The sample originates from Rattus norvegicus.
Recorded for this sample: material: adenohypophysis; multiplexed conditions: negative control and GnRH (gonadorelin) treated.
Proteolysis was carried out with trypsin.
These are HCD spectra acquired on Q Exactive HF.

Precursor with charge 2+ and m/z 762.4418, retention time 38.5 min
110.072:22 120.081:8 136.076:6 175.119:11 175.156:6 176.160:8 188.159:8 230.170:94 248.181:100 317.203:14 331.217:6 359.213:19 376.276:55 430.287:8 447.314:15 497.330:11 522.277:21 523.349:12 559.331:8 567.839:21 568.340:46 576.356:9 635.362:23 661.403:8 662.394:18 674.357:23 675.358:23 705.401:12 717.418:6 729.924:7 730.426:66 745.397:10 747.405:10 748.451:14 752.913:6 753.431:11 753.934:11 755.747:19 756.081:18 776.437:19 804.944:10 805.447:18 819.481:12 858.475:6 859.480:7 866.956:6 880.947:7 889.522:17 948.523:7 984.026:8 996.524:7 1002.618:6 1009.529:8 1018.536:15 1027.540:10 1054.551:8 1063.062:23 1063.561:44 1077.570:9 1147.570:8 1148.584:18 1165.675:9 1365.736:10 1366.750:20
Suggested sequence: (+229.16)-EYILAEEAK(+229.16)
Estimated confidence: high, 99%
Modified residues: a TMT 6/10/11-plex tag on the N-terminus and a TMT 6/10/11-plex tag on K9
Bonds covered: 8 of 8
Order not fixed by the main ion series: none
Ion assignments: 376.276 y1 | 447.314 y2 | 576.356 y3 | 705.401 y4 | 776.437 y5 | 889.522 y6 | 1165.675 y8 | 359.213 b1 | 522.277 b2 | 635.362 b3 | 748.451 b4 | 819.481 b5 | 948.523 b6 | 1077.570 b7 | 430.287 y2-NH3 | 559.331 y3-NH3 | 331.217 a1 | 753.431 parent-H2O++ | 753.934 parent-NH3++ | 136.076 Y immonium | 230.170 whole tag